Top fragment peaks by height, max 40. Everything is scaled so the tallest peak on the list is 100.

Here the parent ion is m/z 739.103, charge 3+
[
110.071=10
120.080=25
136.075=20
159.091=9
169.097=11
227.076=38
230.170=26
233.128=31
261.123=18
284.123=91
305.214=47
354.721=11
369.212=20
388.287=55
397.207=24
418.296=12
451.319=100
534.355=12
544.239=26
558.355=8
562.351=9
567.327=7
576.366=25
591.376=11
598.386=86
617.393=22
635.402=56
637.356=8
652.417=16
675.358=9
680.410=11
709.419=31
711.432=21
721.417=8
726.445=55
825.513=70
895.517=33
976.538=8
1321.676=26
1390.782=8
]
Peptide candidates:
* TTK(tmtpro)PYPADIVVQFK(tmtpro) [90%]
PTMs: a TMTpro tag on K3 and a TMTpro tag on K14; Protein: Contactin-1 (Cntn1, Q63198); Protein positions: 236-249; Observed mass: 2214.287 Da
Peak identities:
120.080 → immonium F
136.075 → immonium Y
169.097 → int PA
233.128 → int PY-CO
261.123 → int PY
284.123 → int PAD
305.214 → tag ion
397.207 → int PADI
451.319 → y1
534.355 → int TK(tmtpro)
544.239 → int PYPAD
598.386 → y2
617.393 → b3-H2O
635.402 → b3
637.356 → b9-H2O++
709.419 → y3-NH3
726.445 → y3
825.513 → y4
895.517 → b5
1390.782 → b10

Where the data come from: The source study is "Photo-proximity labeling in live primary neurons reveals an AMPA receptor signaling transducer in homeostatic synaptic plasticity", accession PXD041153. Sample organism: Rattus norvegicus. Sample conditions: material: primary neurons. Protease: trypsin. Spectrometer: Orbitrap Exploris 480. Note that fragments of known charge are reported as if singly charged.